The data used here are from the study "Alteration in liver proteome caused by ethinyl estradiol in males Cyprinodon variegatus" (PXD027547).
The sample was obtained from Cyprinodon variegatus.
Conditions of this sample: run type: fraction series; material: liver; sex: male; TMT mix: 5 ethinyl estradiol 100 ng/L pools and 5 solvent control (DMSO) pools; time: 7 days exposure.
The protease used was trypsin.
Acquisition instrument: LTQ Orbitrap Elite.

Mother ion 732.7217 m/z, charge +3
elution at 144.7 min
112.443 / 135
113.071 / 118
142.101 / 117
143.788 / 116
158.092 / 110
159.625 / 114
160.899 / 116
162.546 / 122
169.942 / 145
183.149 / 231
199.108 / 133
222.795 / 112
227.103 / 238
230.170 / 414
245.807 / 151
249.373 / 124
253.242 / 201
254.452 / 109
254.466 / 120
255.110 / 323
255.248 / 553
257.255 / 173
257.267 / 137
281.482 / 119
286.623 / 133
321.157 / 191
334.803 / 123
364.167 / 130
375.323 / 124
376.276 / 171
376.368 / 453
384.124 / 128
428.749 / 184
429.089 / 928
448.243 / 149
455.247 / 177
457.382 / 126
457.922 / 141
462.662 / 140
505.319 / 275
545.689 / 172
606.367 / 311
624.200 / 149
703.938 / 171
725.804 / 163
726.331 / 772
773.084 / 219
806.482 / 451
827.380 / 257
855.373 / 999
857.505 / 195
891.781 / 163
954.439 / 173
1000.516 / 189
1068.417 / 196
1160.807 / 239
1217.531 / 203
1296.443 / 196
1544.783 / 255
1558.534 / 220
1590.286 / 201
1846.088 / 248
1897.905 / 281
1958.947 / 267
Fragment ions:
376.28 y1 +K[TMT6plex]
505.32 y2 +E
606.37 y3 +T
806.48 y5 +SL
448.24 b2 +[TMT6plex]-SM
726.33 b4 +YD
855.37 b5 +E
954.44 b6 +V
827.38 a5
230.17 intact tag
Proposed peptide: [TMT6plex]-SMYDEVPEPLSLTEK[TMT6plex]
Match confidence: 0.99
Modified residues: a TMT 6/10/11-plex tag on the N-terminus and a TMT 6/10/11-plex tag on K15 | Molecular formula: C92[13C]8H160N18[15N]2O32S | Monoisotopic mass: 2195.1437 Da | Cleavages seen: 8 of 14 | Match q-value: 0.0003